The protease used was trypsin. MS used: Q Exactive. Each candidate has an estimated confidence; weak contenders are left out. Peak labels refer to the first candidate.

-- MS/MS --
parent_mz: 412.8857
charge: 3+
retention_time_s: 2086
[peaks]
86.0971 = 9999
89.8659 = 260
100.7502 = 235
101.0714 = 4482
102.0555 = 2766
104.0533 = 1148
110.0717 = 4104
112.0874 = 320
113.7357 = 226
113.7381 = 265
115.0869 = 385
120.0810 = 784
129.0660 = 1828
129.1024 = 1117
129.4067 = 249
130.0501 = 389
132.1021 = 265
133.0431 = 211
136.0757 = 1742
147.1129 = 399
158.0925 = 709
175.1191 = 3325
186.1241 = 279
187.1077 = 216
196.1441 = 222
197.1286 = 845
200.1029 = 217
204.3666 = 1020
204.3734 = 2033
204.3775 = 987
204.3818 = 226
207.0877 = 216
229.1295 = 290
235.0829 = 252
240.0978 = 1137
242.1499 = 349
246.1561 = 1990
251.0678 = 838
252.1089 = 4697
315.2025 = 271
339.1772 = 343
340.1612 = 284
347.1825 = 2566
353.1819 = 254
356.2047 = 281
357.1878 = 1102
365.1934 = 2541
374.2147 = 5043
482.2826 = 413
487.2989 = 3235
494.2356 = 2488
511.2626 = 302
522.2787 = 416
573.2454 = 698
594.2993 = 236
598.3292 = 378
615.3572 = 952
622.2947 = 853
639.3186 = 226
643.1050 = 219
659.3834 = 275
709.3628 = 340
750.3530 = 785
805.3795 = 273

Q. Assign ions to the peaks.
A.
86.0971 → immonium L/I
101.0714 → immonium Q
102.0555 → immonium E
110.0717 → immonium H
112.0874 → immonium R-NH3
158.0925 → y1-NH3
175.1191 → y1
200.1029 → internal-QA
229.1295 → y2-NH3
235.0829 → b2-NH3
242.1499 → internal-QI
246.1561 → y2
252.1089 → b2
347.1825 → b3-H2O
356.2047 → y3-H2O
357.1878 → y3-NH3
365.1934 → b3
374.2147 → y3
487.2989 → y4
494.2356 → b4
594.2993 → a5
598.3292 → y5-NH3
615.3572 → y5
622.2947 → b5
750.3530 → b6

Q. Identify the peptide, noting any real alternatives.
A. HNLEQQIQAR - secure, 99%

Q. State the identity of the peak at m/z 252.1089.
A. m/z 252.1089 is b2: the first 2 residues (HN), charge 1+.

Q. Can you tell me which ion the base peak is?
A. The m/z 86.0971 peak is immonium L/I, meaning the immonium ion of leucine or isoleucine.